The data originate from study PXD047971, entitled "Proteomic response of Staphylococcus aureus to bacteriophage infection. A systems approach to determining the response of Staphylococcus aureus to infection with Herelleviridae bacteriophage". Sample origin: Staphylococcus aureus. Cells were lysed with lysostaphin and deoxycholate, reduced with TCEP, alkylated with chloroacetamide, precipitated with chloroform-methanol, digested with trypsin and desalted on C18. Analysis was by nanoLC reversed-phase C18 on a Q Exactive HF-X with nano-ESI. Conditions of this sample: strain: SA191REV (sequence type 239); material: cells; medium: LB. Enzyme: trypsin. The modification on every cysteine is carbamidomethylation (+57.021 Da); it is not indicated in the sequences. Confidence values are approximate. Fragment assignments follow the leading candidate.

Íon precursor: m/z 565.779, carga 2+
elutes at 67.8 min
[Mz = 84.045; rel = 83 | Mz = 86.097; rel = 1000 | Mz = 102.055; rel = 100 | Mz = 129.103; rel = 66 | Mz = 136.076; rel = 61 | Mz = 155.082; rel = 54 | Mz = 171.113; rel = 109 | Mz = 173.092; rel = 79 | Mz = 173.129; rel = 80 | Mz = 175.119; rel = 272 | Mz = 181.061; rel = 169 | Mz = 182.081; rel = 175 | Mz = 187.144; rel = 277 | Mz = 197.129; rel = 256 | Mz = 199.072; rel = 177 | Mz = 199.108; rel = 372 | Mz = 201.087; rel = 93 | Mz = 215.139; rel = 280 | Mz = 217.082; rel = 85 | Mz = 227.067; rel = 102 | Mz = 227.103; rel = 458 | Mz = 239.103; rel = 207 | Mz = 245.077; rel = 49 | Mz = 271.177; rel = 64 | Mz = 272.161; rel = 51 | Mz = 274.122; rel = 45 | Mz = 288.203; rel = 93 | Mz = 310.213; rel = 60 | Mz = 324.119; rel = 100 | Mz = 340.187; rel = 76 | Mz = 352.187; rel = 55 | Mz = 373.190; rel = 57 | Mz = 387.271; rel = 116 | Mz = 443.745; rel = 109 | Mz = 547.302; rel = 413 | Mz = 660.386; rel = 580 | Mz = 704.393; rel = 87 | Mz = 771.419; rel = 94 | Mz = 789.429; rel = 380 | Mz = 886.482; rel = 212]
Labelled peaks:
84.045,E-H2O immonium
86.097,L/I immonium
102.055,a1
175.119,y1
199.108,int(PE-CO)
217.082,a2
227.067,b2-H2O
227.103,int(PE)
245.077,b2
271.177,y2-NH3
274.122,int(LC)
288.203,y2
324.119,b3-H2O
340.187,int(PEL)
373.190,int(LCV)
387.271,y3
443.745,y7²⁺
547.302,y4
660.386,y5
771.419,y6-H2O
789.429,y6
886.482,y7
Match: EDPELCVLR
Confidence: 99%
Alternative assignments: n/a
Modified residues: only the fixed ones | Measured neutral mass: 1129.543 Da | Order taken from the database: E1-D2